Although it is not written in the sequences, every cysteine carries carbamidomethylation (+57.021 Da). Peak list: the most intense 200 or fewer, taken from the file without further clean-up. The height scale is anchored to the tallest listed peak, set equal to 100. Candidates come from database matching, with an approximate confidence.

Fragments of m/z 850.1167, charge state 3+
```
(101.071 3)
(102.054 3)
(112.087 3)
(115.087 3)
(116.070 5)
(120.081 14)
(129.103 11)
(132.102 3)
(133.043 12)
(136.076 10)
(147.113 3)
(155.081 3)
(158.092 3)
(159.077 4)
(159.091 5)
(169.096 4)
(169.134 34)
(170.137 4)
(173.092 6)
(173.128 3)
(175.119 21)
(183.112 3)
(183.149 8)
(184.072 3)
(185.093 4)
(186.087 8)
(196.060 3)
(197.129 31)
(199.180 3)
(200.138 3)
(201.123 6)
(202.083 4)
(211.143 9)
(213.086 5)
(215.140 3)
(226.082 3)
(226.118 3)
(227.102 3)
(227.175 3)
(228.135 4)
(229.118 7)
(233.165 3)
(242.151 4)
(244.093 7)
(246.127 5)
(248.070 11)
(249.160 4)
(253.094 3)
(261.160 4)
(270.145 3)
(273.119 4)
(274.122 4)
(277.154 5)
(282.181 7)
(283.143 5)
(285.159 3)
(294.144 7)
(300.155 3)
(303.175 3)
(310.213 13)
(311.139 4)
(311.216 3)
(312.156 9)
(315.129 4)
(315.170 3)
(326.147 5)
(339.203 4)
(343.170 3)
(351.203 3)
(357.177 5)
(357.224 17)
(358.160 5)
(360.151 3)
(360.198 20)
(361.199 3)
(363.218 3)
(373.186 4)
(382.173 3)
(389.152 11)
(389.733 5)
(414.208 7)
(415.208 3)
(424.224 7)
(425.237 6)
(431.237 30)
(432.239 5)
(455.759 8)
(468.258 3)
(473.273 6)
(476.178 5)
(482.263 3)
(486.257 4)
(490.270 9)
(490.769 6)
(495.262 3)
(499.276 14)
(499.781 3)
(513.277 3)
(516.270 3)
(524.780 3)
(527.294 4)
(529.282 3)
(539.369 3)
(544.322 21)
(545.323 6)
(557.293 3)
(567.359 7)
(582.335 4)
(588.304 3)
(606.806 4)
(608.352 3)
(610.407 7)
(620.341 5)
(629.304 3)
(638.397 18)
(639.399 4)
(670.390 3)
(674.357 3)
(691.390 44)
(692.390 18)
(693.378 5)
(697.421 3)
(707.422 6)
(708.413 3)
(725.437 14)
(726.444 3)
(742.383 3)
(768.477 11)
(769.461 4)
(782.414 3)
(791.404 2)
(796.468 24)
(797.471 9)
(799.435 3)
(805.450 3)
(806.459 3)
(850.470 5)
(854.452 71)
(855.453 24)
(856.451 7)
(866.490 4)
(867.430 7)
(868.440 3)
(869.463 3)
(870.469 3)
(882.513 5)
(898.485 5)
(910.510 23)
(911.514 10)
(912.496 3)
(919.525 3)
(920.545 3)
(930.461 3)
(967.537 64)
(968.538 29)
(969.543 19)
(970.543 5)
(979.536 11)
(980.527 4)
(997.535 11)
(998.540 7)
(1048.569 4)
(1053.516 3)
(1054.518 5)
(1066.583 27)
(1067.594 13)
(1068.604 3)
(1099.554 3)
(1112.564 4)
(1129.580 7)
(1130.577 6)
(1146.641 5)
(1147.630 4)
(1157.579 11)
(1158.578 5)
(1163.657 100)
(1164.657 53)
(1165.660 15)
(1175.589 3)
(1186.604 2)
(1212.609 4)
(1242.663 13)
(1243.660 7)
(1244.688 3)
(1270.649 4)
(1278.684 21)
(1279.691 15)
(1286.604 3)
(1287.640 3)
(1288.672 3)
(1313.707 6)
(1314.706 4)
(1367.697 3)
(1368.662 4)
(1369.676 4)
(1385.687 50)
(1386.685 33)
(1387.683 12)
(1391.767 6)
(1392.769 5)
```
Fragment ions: 101.071 -> imm. Q, 112.087 -> imm. R-NH3, 120.081 -> imm. F, 133.043 -> imm. C(cam), 136.076 -> imm. Y, 158.092 -> y1-NH3, 159.077 -> int AS, 169.134 -> int PV-CO, 170.137 -> int PV-CO isotope, 173.128 -> a2, 175.119 -> y1, 183.112 -> b2-H2O, 183.149 -> int PL-CO, 184.072 -> int NS-H2O, 185.093 -> int DP-CO, 186.087 -> int AN, 197.129 -> int PV, 201.123 -> b2, 202.083 -> int NS, 211.143 -> int PL, 213.086 -> int DP, 229.118 -> int LD, 233.165 -> int FL-CO, 242.151 -> int LAG, 246.127 -> int CL-CO, 248.070 -> int SC, 249.160 -> int LY-CO, 261.160 -> int FL, 273.119 -> int SAN, 274.122 -> int CL, 277.154 -> int LY, 282.181 -> int PLA, 283.143 -> int YF-CO, 303.175 -> y2, 310.213 -> int PVL, 311.139 -> int YF, 311.216 -> int PVL isotope, 312.156 -> int DPV, 343.170 -> y3-NH3, 357.224 -> b3, 360.151 -> int SANS, 360.198 -> y3, 361.199 -> y3 isotope, 363.218 -> b7^2+, 389.152 -> int CLD, 389.733 -> b8-H2O^2+, 414.208 -> y4-NH3, 415.208 -> y4-NH3 isotope, 424.224 -> int LYF, 425.237 -> int LDPV, 431.237 -> y4, 432.239 -> y4 isotope, 455.759 -> b9^2+, 473.273 -> int PVLY, 476.178 -> int SCLD, 490.270 -> b10-H2O^2+, 490.769 -> b10-H2O^2+ isotope, 495.262 -> int YFLA, 499.276 -> b10^2+, 499.781 -> b10^2+ isotope, 527.294 -> y5-NH3, 539.369 -> a5, 544.322 -> y5, 545.323 -> y5 isotope, 567.359 -> b5, 582.335 -> y10^2+, 610.407 -> a6, 620.341 -> int PVLYF, 638.397 -> b6, 639.399 -> b6 isotope, 674.357 -> y6-NH3, 691.390 -> y6, 692.390 -> y6 isotope, 707.422 -> b7-H2O, 708.413 -> b7-NH3, 725.437 -> b7, 726.444 -> b7 isotope, 768.477 -> a8, 791.404 -> b15^2+, 796.468 -> b8, 797.471 -> b8 isotope, 854.452 -> y7, 855.453 -> y7 isotope, 856.451 -> y7 2nd isotope, 882.513 -> a9, 910.510 -> b9, 911.514 -> b9 isotope, 967.537 -> y8, 968.538 -> y8 isotope, 969.543 -> a10, 970.543 -> a10 isotope, 979.536 -> b10-H2O, 980.527 -> b10-NH3, 997.535 -> b10, 998.540 -> b10 isotope, 1129.580 -> a11, 1130.577 -> a11 isotope, 1146.641 -> y10-NH3, 1157.579 -> b11, 1158.578 -> b11 isotope, 1163.657 -> y10, 1164.657 -> y10 isotope, 1165.660 -> y10 2nd isotope, 1242.663 -> a12, 1243.660 -> a12 isotope, 1270.649 -> b12, 1278.684 -> y11, 1279.691 -> y11 isotope, 1368.662 -> b13-NH3, 1369.676 -> b13-NH3 isotope, 1385.687 -> b13, 1386.685 -> b13 isotope, 1387.683 -> b13 2nd isotope, 1391.767 -> y12, 1392.769 -> y12 isotope
Candidate: VTRPLASANSCLDPVLYFLAGQR
Match confidence: confident, 99%
Chemical formula: C113H182N32O33S | Calculated monoisotopic mass: 2547.3268 Da | Precursor mass error: +0.6 ppm | Explained intensity: 80% | Bonds covered: 19 of 22 | Measured neutral mass: 2547.328 Da | Residues the ladder does not order: V1-T2, P4-L5, P14-V15

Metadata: Conditions of this sample: run type: standard. The experiment used HCD for fragmentation. The peptides are synthetic standards.